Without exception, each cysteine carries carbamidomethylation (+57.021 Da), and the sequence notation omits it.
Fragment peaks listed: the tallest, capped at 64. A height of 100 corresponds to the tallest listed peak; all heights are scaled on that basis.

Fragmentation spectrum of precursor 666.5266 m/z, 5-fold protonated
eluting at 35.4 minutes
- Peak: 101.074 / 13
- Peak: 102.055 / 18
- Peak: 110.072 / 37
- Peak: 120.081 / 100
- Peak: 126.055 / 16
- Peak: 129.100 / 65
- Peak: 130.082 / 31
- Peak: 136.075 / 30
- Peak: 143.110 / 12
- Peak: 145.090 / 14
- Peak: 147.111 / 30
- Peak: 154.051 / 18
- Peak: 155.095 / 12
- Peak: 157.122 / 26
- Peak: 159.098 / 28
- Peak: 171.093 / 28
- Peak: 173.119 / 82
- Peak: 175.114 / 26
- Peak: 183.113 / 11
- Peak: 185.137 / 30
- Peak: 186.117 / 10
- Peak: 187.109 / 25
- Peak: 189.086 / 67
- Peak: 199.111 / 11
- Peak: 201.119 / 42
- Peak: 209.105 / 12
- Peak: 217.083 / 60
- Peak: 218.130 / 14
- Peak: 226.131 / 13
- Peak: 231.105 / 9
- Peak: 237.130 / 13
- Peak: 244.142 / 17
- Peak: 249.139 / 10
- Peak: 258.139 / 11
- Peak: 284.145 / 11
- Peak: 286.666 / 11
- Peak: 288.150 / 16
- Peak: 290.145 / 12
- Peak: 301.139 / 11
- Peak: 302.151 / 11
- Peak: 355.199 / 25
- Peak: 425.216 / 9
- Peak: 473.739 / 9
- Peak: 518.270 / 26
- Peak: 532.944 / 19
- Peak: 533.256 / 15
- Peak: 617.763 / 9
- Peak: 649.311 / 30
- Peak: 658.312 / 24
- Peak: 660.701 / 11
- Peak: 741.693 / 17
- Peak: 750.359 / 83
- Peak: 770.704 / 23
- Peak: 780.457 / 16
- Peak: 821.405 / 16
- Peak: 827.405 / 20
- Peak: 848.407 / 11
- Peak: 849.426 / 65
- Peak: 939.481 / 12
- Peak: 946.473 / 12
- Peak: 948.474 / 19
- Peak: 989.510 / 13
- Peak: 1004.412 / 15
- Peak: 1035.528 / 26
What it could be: {"SEETKENEGFTVTAEGKGQGTLSVVTMYHAK": 0.90}
Modified residues: none; Explained intensity: 43%; Bond coverage: 9 of 30; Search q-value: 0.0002; Observed mass: 3327.597 Da; Stretches of unproven order: S1-E2, E3-G9, F10-V12, T13-L22, S23-V24, Y28-A30
Marked peaks: immonium F 120.081, y6 750.359, a2 189.086, y7 849.426, b2 217.083, immonium H 110.072, y5 649.311, y1 147.111, immonium Y 136.075, y9 1035.528, y4 518.270, int. SV 187.109, b24³⁺ 827.405, immonium E 102.055, b9 1004.412, y19²⁺ 989.510, y7²⁺ 425.216, b11-H2O²⁺ 617.763

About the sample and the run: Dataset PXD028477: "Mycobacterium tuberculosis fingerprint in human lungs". Species in the dataset: Homo sapiens and Mycobacterium tuberculosis H37Rv. Conditions of this sample: material: exhaled breath condensate; extract: total protein, trypsin digest. Protease for the digest: trypsin. Run on Q Exactive HF-X.